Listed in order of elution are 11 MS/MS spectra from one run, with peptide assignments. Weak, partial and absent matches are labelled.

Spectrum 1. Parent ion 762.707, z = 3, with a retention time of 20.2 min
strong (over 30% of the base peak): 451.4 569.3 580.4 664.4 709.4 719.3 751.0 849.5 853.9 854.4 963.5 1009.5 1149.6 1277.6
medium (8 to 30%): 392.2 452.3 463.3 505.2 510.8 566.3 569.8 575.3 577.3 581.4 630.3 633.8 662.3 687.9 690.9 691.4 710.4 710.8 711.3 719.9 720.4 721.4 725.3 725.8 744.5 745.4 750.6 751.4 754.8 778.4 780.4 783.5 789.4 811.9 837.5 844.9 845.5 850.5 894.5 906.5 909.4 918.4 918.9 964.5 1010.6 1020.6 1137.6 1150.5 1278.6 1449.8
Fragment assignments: 392.2 [b1]; 451.4 [y1]; 452.3 [y1 iso1]; 463.3 [b2]; 510.8 [b11 2+]; 566.3 [b12-H2O 2+]; 569.3 [y7 2+]; 575.3 [b12 2+]; 577.3 [b4]; 580.4 [y2]; 581.4 [y2 iso1]; 630.3 [b13-H2O 2+]; 633.8 [y8 2+]; 662.3 [y9 2+]; 664.4 [b5]; 687.9 [b14-H2O 2+]; 690.9 [y10 2+]; 709.4 [y3]; 710.4 [y3 iso1]; 719.3 [y11 2+]; 721.4 [b6]; 725.3 [b15 2+]; 754.8 [y12 2+]; 778.4 [b7]; 780.4 [b16-H2O 2+]; 783.5 [y13 2+]; 789.4 [b16 2+]; 811.9 [y14 2+]; 837.5 [y4]; 844.9 [b17-H2O 2+]; 849.5 [b8]; 850.5 [b8 iso1]; 853.9 [b17 2+]; 894.5 [y5]; 906.5 [b9]; 909.4 [b18-H2O 2+]; 918.4 [b18 2+]; 963.5 [b10]; 964.5 [b10 iso1]; 1009.5 [y6]; 1010.6 [y6 iso1]; 1020.6 [b11]; 1137.6 [y7]; 1149.6 [b12]; 1150.5 [b12 iso1]; 1277.6 [b13]; 1278.6 [b13 iso1]; 1449.8 [b15]
What it could be:
* (tmtpro)-SAGGSGGAGGGEQN(deam)GQEEK(tmtpro) (0.99)
Molecular formula: C79[13C]14H150N24[15N]4O38; Calculated monoisotopic mass: 2285.1017 Da

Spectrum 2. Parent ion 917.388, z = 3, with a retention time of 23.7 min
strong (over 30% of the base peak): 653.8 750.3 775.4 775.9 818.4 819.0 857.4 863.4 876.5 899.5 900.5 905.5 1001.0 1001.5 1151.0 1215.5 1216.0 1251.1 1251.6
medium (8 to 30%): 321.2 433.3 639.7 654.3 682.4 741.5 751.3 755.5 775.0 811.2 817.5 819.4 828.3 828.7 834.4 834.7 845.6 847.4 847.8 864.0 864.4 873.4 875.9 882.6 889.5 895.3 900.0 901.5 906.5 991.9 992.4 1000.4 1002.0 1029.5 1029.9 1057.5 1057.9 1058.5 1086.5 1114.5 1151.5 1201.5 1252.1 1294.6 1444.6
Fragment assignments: 321.2 [y4]; 653.8 [b13 2+]; 682.4 [b14 2+]; 750.3 [y9]; 751.3 [y9 iso1]; 775.4 [b16 2+]; 819.0 [b17 2+]; 847.4 [b18 2+]; 873.4 [a8]; 875.9 [b19 2+]; 895.3 [y10-H2O]; 991.9 [b21-H2O 2+]; 1000.4 [y11]; 1001.0 [b21 2+]; 1029.5 [b22 2+]; 1057.5 [y12]; 1057.9 [b23 2+]; 1086.5 [b24 2+]; 1114.5 [y13]; 1151.0 [b25 2+]; 1201.5 [y14]; 1215.5 [b26 2+]; 1251.1 [b27 2+]; 1294.6 [b28 2+]; 1444.6 [y17]
What it could be:
* (tmtpro)-GGSGGSHGGGSGFGGESGGSYGGGEEASGS (0.99)
Molecular formula: C103[13C]7H161N33[15N]2O48; Calculated monoisotopic mass: 2749.1409 Da

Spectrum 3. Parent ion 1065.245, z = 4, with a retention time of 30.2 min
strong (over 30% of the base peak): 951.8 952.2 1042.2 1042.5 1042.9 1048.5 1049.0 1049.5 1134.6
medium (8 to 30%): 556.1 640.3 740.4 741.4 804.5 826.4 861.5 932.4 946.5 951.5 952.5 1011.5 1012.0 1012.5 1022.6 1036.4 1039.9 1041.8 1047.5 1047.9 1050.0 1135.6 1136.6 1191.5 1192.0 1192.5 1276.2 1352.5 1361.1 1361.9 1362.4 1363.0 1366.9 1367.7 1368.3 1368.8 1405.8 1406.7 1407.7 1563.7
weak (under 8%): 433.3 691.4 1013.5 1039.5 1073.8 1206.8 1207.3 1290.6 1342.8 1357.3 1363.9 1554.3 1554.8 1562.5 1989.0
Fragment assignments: 433.3 [b1]; 640.3 [y5]; 691.4 [b4]; 804.5 [b5]; 826.4 [y7]; 861.5 [b6]; 932.4 [b7]; 951.8 [y26 3+]; 1042.2 [y29 3+]; 1047.9 [y19-H2O 2+]; 1134.6 [b9]; 1135.6 [b9 iso1]; 1191.5 [y22 2+ or b10]; 1206.8 [b33 3+]; 1290.6 [b11]; 1405.8 [b12]; 1406.7 [b12 iso1]; 1562.5 [y29 2+]
What it could be:
* (tmtpro)-QGNSLGASDGVDNTVRPGDQGSSSQPNSEERGENTSYR with an M+1 precursor (0.85)
Molecular formula: C163[13C]7H271N55[15N]2O71; Calculated monoisotopic mass: 4255.9523 Da

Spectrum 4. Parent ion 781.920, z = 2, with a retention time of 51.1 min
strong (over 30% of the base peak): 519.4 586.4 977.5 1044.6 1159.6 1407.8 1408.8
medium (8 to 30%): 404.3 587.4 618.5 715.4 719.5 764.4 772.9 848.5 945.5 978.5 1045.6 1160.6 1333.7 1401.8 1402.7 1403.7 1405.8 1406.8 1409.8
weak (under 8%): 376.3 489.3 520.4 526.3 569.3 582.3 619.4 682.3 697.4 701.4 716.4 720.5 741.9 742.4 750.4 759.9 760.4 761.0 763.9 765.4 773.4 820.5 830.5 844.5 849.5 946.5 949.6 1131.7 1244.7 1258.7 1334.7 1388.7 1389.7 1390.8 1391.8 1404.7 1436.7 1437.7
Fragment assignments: 376.3 [a1]; 404.3 [b1]; 489.3 [y5]; 519.4 [b2]; 520.4 [b2 iso1]; 569.3 [y6-NH3]; 586.4 [y6]; 587.4 [y6 iso1]; 618.5 [b3]; 619.4 [b3 iso1]; 697.4 [y7-H2O]; 701.4 [b4-H2O]; 715.4 [y7]; 716.4 [y7 iso1]; 719.5 [b4]; 772.9 [prec-H2O 2+]; 820.5 [a5]; 830.5 [b5-H2O]; 844.5 [y8]; 848.5 [b5]; 849.5 [b5 iso1]; 945.5 [y9]; 946.5 [y9 iso1]; 949.6 [a6]; 977.5 [b6]; 978.5 [b6 iso1]; 1044.6 [y10]; 1045.6 [y10 iso1]; 1131.7 [b8]; 1159.6 [y11]; 1160.6 [y11 iso1]; 1244.7 [b9]; 1388.7 [b11]
What it could be:
* (tmtpro)-VDVTEQ(deam)PGLSGR (0.99)
Molecular formula: C60[13C]7H112N16[15N]2O24; Calculated monoisotopic mass: 1561.8272 Da

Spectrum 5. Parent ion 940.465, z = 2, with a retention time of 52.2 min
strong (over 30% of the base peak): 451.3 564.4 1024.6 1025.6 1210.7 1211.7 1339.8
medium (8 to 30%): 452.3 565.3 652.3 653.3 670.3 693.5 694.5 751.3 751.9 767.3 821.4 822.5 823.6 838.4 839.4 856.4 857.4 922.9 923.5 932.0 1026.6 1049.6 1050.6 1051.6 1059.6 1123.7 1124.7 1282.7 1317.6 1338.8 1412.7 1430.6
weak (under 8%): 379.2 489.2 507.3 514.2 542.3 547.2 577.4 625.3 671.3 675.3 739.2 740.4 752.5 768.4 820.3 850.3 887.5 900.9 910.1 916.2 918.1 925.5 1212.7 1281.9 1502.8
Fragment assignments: 379.2 [b4]; 451.3 [y1]; 452.3 [y1 iso1]; 514.2 [a5]; 542.3 [b5]; 564.4 [y2]; 565.3 [y2 iso1]; 652.3 [b7-H2O]; 670.3 [b7]; 671.3 [b7 iso1]; 693.5 [y3]; 694.5 [y3 iso1]; 739.2 [b8-H2O]; 740.4 [b8-NH3]; 822.5 [y4]; 823.6 [y4 iso1]; 838.4 [b9-H2O]; 856.4 [b9]; 925.5 [b10-H2O]; 1024.6 [y6]; 1123.7 [y7]; 1210.7 [y8]; 1338.8 [y10]
What it could be:
* YSGAYGASVSDEELK(tmtpro) (0.99)
Molecular formula: C76[13C]7H127N17[15N]2O30; Calculated monoisotopic mass: 1878.9172 Da

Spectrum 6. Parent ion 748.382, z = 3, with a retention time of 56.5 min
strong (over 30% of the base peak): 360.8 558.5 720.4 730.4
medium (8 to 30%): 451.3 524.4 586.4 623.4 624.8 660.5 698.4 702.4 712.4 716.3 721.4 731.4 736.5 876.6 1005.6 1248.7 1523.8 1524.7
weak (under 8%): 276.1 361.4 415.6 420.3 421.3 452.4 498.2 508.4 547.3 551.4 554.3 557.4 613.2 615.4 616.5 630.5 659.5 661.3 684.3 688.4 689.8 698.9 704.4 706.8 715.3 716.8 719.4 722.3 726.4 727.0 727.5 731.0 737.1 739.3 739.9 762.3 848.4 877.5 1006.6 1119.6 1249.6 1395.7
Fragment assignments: 360.8 [y4 2+]; 451.3 [y1]; 508.4 [y2]; 547.3 [b2]; 551.4 [b7-H2O 2+]; 623.4 [y3]; 624.8 [b8 2+]; 660.5 [b3]; 661.3 [b3 iso1]; 684.3 [y9 2+]; 698.4 [b9 2+]; 702.4 [y4-H2O]; 720.4 [y4]; 721.4 [y4 iso1]; 739.9 [y10-H2O 2+]; 762.3 [b10 2+]; 876.6 [b5]; 877.5 [b5 iso1]; 1005.6 [b6]; 1006.6 [b6 iso1]; 1119.6 [b7]; 1248.7 [b8]; 1249.6 [b8 iso1]; 1395.7 [b9]; 1523.8 [b10]; 1524.7 [b10 iso1]
What it could be:
* (tmtpro)-EILSEENEM(ox)QPN(deam)GK(tmtpro) (0.98)
Molecular formula: C82[13C]14H157N19[15N]4O35S; Calculated monoisotopic mass: 2242.1284 Da

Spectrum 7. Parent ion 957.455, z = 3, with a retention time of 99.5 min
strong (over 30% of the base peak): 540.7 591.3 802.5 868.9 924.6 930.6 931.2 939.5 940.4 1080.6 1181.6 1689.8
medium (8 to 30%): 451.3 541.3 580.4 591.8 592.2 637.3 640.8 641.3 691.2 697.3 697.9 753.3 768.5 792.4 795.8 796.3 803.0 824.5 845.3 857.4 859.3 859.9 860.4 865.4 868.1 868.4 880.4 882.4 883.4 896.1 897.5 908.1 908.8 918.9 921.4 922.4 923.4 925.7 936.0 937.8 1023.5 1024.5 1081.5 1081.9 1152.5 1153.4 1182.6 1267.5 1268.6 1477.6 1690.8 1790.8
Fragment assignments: 451.3 [y1]; 540.7 [y6 2+]; 580.4 [y2]; 591.3 [y7 2+]; 640.8 [y8 2+]; 691.2 [b6-H2O]; 697.3 [y9 2+]; 795.8 [b14 2+]; 796.3 [b7]; 802.5 [y11 2+]; 845.3 [b15 2+]; 860.4 [y12 2+]; 868.4 [y4]; 896.1 [b16 2+]; 924.6 [y13 2+]; 1023.5 [b9]; 1080.6 [y6]; 1081.9 [b19 2+ or y16 2+]; 1152.5 [b10]; 1153.4 [b10 iso1]; 1181.6 [y7]; 1182.6 [y7 iso1]; 1267.5 [b11]; 1268.6 [b11 iso1]; 1477.6 [b13]; 1689.8 [b15]; 1690.8 [b15 iso1]; 1790.8 [b16]
What it could be:
* ESSFEESNIEDPLIVTPDC(cam)QEK(tmtpro) (0.99)
Molecular formula: C116[13C]7H193N27[15N]2O47S; Calculated monoisotopic mass: 2869.3500 Da

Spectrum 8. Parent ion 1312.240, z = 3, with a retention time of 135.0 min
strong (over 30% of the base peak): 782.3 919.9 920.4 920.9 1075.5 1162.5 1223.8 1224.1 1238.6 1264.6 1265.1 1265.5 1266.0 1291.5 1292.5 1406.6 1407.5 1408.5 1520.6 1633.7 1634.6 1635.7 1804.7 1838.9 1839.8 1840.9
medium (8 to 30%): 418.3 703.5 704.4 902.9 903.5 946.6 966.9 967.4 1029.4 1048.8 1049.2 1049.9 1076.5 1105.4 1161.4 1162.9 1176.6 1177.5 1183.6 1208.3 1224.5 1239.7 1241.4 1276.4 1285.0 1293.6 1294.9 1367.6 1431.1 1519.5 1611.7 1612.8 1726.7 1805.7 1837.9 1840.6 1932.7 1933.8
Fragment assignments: 418.3 [b1]; 703.5 [b4]; 704.4 [b4 iso1]; 782.3 [y6]; 902.9 [y15 2+]; 946.6 [b7]; 967.4 [y16 2+]; 1048.8 [y17 2+]; 1075.5 [b8]; 1076.5 [b8 iso1]; 1105.4 [y18 2+]; 1162.5 [y19 2+]; 1176.6 [y9]; 1177.5 [y9 iso1]; 1238.6 [b9]; 1239.7 [b9 iso1]; 1265.5 [b20 2+]; 1285.0 [y21 2+]; 1291.5 [y10]; 1292.5 [y10 iso1]; 1367.6 [b10]; 1406.6 [y11]; 1407.5 [y11 iso1]; 1431.1 [y23 2+]; 1519.5 [y12]; 1611.7 [b12]; 1634.6 [y13]; 1635.7 [y13 iso1]; 1804.7 [y15]; 1805.7 [y15 iso1]; 1838.9 [b14]; 1839.8 [b14 iso1]; 1933.8 [y16]
What it could be:
* (tmtpro)-LGLDAGDEYEDENLYEGLN(deam)LDDC(cam)SM(ox)YEDISR (0.55)
* (tmtpro)-LGLDAGDEYEDENLYEGLNLDDC(cam)SM(ox)YEDISR with an M+1 precursor (0.15)
* (tmtpro)-LGLDAGDEYEDEN(deam)LYEGLNLDDC(cam)SM(ox)YEDISR (0.10)

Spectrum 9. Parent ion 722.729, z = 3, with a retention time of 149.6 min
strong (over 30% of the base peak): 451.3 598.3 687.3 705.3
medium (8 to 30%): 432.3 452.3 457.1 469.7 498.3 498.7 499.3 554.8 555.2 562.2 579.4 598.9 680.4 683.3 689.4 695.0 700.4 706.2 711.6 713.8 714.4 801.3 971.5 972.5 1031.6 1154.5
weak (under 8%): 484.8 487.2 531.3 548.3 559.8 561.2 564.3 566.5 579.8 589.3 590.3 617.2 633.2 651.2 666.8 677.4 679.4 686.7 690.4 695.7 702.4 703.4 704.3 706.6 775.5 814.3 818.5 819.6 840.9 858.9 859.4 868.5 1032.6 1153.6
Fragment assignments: 451.3 [y1]; 452.3 [y1 iso1]; 469.7 [y5 2+]; 498.3 [y6 2+]; 554.8 [y7 2+]; 562.2 [y2-NH3]; 579.4 [y2]; 598.3 [y8 2+]; 700.4 [b6]; 801.3 [b7]; 971.5 [b9]; 972.5 [b9 iso1]; 1153.6 [b11-H2O]
What it could be:
* TWIEGLTGLSIGPDFQK(tmtpro) (0.99)
Molecular formula: C94[13C]7H157N21[15N]2O29; Calculated monoisotopic mass: 2165.1693 Da

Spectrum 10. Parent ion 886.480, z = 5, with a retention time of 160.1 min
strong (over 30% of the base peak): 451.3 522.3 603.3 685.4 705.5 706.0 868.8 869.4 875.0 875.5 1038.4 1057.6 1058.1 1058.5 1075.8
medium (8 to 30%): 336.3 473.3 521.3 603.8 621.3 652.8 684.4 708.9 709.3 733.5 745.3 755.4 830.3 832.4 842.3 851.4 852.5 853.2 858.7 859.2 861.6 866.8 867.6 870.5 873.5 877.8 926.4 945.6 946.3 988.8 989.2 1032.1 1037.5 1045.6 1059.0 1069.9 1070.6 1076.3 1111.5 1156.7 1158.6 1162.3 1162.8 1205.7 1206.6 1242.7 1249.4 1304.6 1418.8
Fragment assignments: 451.3 [y1]; 473.3 [y5 2+]; 522.3 [y2]; 603.3 [y7 2+]; 685.4 [y3]; 733.5 [y9 2+]; 945.6 [y5]; 1057.6 [b12 2+]; 1158.6 [y17 2+]; 1205.7 [y7]; 1304.6 [b17 2+]; 1418.8 [b19 2+]
What it could be:
* (tmtpro)-YPSYGLNYYQQK(tmtpro)PVALINNQFLPYPYYAK(tmtpro) (0.90)
Molecular formula: C195[13C]21H314N40[15N]6O53; Calculated monoisotopic mass: 4427.3816 Da

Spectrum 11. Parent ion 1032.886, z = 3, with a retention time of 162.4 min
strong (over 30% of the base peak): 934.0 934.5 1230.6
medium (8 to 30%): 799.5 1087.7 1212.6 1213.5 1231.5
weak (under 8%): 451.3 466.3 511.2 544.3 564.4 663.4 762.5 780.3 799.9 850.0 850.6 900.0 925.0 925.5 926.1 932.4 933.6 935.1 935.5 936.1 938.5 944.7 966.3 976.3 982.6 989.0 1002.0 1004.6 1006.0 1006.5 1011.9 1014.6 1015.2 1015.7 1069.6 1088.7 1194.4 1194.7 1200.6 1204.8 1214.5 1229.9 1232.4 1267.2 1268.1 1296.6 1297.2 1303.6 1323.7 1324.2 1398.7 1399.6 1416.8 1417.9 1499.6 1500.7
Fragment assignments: 451.3 [y1]; 564.4 [y2]; 663.4 [y3]; 762.5 [y4]; 850.0 [y13 2+]; 934.0 [y15 2+]; 1087.7 [y7]; 1088.7 [y7 iso1]; 1212.6 [b11-H2O]; 1213.5 [b11-H2O iso1]; 1230.6 [b11]; 1231.5 [b11 iso1]; 1398.7 [b13]; 1399.6 [b13 iso1]; 1499.6 [b14]
What it could be:
* TFITSDFM(ox)TGIPATPGNEIPVEVVLK(tmtpro) (0.90)
Molecular formula: C135[13C]7H227N29[15N]2O43S; Calculated monoisotopic mass: 3095.6425 Da

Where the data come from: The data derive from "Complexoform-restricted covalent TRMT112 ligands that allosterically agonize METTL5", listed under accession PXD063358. The sample was obtained from Homo sapiens. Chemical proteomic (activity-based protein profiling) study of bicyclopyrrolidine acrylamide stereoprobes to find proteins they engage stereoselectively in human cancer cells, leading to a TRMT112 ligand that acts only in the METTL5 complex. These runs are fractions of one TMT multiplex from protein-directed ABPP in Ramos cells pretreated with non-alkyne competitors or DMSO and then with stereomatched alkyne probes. Recorded for this sample: strain: Ramos; material: cells; extract: streptavidin enrichment of probe-labelled proteins (protein-directed ABPP); method: TMT multiplex, MS3, Orbitrap; multiplexed conditions: DMSO or competitors FWG-1A, FWG-1B, FWG-2A, FWG-2B (50 µM, 3 h) followed by alkyne probes FWG-3A, FWG-3B, FWG-4A, FWG-4B (10 µM, 1 h); fraction: 03. Digestion: trypsin. Precursors were fragmented using CID. Low-resolution MS/MS; allow 0.5 m/z on fragment masses.